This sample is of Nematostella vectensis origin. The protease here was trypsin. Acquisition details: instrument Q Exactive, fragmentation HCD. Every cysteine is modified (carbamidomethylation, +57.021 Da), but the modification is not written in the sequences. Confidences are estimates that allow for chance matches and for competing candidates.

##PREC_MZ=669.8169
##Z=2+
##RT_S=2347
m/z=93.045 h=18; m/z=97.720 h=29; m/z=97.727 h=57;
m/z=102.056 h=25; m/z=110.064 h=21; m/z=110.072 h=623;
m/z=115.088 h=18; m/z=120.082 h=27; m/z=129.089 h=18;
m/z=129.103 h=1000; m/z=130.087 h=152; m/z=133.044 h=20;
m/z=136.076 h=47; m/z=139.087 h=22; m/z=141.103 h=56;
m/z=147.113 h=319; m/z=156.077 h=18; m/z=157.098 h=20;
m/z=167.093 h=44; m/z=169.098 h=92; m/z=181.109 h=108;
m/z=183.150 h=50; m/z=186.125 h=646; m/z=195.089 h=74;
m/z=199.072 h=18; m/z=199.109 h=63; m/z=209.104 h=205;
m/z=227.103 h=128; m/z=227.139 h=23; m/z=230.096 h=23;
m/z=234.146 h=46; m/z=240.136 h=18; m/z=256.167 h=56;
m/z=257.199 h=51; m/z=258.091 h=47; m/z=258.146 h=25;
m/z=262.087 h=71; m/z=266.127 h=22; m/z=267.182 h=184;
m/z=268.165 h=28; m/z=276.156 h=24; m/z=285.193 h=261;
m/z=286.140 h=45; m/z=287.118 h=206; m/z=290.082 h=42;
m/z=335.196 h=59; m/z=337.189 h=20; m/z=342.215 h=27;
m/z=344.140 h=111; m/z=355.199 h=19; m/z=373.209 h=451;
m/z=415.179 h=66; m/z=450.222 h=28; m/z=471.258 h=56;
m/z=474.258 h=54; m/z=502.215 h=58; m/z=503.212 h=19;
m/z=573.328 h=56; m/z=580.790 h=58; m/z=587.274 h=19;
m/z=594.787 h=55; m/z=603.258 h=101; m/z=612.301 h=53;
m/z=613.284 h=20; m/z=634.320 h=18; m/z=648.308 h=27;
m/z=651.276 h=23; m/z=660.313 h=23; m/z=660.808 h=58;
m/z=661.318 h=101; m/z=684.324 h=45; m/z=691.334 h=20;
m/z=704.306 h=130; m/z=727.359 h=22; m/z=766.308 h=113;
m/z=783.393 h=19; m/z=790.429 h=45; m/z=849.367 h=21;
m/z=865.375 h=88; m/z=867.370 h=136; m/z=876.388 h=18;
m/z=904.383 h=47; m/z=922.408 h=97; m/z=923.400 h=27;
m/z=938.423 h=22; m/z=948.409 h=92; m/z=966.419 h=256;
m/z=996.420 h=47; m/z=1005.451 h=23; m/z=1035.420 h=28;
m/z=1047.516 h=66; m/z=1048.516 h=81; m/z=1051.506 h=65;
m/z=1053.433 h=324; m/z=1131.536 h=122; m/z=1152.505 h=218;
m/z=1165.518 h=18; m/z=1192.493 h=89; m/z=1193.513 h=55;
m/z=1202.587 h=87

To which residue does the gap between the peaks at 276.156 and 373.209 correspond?
Between the peaks lies a gap of 97.053, matching proline (P), for which the residue mass is 97.053.

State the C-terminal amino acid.
The residue is lysine (K).

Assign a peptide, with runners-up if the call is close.
1) DYTRDDVTPEK, probability 0.99

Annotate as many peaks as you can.
imm(E) = 102.056 | y1-H2O = 129.103 | y1-NH3 = 130.087 | imm(Y) = 136.076 | y1 = 147.113 | y2-H2O = 258.146 | y2 = 276.156 | y3-H2O = 355.199 | y3 = 373.209 | y4 = 474.258 | y5 = 573.328 | y10++ = 612.301 | b5 = 651.276 | parent-H2O++ = 660.808 | b6 = 766.308 | b7 = 865.375 | a8 = 938.423 | b8-H2O = 948.409 | b8 = 966.419